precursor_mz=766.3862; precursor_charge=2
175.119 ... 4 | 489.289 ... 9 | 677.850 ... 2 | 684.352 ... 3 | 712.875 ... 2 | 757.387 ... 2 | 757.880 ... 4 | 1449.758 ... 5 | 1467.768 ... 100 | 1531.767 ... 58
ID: ITQGQGVM(+15.99)PDGTRR - 60%
Labelled peaks:
ion	m/z
y1	175.119
y4	489.289
y6-NH3	684.352
precursor-H2O++	757.387
precursor-NH3++	757.880
precursor	1531.767

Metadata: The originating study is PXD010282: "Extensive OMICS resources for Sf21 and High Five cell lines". Organisms in this study: Spodoptera frugiperda and Trichoplusia ni. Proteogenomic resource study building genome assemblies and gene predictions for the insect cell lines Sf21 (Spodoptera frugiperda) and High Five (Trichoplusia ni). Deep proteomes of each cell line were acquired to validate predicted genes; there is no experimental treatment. The proteins were cleaved with trypsin. These are deconvoluted peaks, so an ion of higher charge, the precursor included, can appear at its 1+ m/z.